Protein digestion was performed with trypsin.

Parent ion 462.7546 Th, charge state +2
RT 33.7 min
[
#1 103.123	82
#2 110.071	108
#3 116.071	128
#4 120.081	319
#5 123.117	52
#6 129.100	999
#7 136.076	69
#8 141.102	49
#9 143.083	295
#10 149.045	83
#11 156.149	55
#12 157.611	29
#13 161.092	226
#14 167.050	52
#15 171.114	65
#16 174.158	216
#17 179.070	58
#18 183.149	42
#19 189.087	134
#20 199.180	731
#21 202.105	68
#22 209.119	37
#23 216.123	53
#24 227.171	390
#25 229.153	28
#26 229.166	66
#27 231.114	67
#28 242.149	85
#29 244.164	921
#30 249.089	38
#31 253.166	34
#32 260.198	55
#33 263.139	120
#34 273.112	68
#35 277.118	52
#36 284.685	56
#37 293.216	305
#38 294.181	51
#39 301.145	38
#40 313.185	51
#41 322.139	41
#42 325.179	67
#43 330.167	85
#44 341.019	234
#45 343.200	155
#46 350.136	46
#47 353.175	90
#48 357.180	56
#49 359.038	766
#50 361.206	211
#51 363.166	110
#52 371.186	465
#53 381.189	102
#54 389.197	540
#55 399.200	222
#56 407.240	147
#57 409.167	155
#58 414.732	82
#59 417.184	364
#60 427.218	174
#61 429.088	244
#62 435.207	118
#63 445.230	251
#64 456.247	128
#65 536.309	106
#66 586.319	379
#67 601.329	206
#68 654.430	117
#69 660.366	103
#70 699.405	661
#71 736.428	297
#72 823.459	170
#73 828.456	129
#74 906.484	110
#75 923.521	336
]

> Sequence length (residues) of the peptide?
Residues: 8.

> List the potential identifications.
TSSLEFLK
Assignment confidence: 95%

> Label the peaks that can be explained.
120.081: imm(F), 161.092: a2, 189.087: b2, 260.198: y2, 536.309: y4, 736.428: y6, 823.459: y7